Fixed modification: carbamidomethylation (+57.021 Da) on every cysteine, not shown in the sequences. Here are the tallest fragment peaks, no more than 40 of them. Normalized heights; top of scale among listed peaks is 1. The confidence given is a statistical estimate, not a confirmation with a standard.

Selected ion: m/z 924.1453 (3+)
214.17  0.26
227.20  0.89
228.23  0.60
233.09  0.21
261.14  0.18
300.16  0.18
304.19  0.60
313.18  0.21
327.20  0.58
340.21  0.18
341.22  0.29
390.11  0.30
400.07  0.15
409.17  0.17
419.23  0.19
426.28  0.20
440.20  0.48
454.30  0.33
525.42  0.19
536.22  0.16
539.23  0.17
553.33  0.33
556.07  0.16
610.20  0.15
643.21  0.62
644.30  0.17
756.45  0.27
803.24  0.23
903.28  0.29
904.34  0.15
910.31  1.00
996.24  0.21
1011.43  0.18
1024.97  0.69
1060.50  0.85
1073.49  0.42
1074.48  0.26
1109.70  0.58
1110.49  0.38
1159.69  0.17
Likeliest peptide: LLINVVAGGDPYELAGDGLFISHDER
How sure: almost certain, 99%
Modifications: none
Formula: C124H192N32O40
Precursor mass error: +6.0 ppm
Explained intensity: 57%
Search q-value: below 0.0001
Neutral mass: 2769.414 Da
Annotated peaks: 227.20 -> b2, 304.19 -> y2, 340.21 -> b3, 419.23 -> y3, 426.28 -> a4, 454.30 -> b4, 525.42 -> b11²⁺ or a5, 539.23 -> y4-NH3, 553.33 -> b5, 643.21 -> y5, 644.30 -> y5 isotope, 756.45 -> y6, 903.28 -> y7, 904.34 -> y7 isotope, 910.31 -> y16²⁺, 996.24 -> y18²⁺, 1024.97 -> y19²⁺, 1073.49 -> y9, 1074.48 -> y9 isotope, 1109.70 -> y21²⁺

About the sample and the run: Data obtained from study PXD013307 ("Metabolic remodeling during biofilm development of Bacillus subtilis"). Sampled organism(s): Bacillus subtilis subsp. subtilis NCIB 3610 = ATCC 6051 = DSM 10. Conditions of this sample: strain: NCIB 3610; material: pellicle biofilm cells; time: 28 h. The protease here was trypsin. Fragmentation method: HCD. Fragment m/z values are accurate only to about 0.5.